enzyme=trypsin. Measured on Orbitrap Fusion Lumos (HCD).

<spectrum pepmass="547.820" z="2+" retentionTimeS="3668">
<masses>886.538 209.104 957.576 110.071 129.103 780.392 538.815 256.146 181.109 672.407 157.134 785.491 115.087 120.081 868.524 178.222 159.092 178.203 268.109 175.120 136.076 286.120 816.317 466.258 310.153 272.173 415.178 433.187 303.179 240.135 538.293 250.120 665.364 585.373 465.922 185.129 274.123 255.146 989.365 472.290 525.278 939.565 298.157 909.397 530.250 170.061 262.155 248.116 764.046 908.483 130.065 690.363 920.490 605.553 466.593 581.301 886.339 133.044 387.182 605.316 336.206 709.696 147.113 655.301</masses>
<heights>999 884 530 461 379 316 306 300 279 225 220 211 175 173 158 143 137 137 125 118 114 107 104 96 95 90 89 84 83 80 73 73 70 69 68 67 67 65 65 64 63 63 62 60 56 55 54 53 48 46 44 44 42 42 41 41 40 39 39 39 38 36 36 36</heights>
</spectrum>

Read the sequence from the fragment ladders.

The neutral mass of the precursor (m/z 547.820, 2+) is 1093.625 Da.

Start at 19.018 (water plus a proton) and follow the y series from the C-terminus:
y1 175.120: +156.102 = R
y2 272.173: +97.053 = P
y4 472.290: +200.117 = a gap that may be L/I + S, or T + V (this step gives no order)
y5 585.373: +113.083 = L/I
y6 672.407: +87.034 = S
y7 785.491: +113.084 = L/I
y8 886.538: +101.047 = T
y9 957.576: +71.038 = A
The gap from the last y ion to the whole peptide (MH+) is 137.06, which corresponds to H

Reading from the N-terminal end, the b series starts at a proton (1.007):
b2 209.104: +208.097 = a gap that may be A + H (this step gives no order)
b3 310.153: +101.049 = T

The steps fix HATLSL<gap 200.117>PR, where a mass stands for residues that they leave open. I and L are not distinguished.

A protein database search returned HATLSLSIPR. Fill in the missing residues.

200.117: SI, 200.116 by calculation
Whole peptide: calculated 1093.624 Da, measured 1093.625.

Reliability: almost certain, 99%
Peaks accounted for: 175.120 y1, 272.173 y2, 472.290 y4, 585.373 y5, 672.407 y6, 785.491 y7, 886.538 y8, 957.576 y9, 209.104 b2, 310.153 b3, 255.146 y2-NH3, 868.524 y8-H2O, 939.565 y9-H2O, 303.179 b6-H2O++, 181.109 a2, 538.815 parent-H2O++, 110.071 imm H